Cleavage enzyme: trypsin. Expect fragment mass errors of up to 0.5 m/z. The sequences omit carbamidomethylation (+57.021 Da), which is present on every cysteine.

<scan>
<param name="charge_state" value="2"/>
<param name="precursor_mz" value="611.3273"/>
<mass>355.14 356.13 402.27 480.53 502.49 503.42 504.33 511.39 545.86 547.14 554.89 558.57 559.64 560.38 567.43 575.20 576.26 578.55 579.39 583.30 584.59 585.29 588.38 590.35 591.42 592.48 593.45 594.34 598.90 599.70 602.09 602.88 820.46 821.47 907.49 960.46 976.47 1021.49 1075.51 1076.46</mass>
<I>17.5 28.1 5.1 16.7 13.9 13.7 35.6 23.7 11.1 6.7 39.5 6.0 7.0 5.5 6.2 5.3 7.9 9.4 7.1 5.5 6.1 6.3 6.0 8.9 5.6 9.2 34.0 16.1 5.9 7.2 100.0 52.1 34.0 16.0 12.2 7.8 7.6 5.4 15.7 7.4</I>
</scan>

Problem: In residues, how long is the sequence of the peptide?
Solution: It has 11 residues.

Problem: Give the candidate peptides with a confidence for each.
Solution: LSNSPDKFSVK (almost certain)

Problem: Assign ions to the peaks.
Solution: b4 = 402.27, y9-H2O++ = 502.49, y9++ = 511.39, y10-H2O++ = 545.86, y10++ = 554.89, y5-H2O = 590.35, precursor-H2O++ = 602.09, y7 = 820.46, y7 isotope = 821.47, y8 = 907.49, b9 = 976.47, y9 = 1021.49, b10 = 1075.51, b10 isotope = 1076.46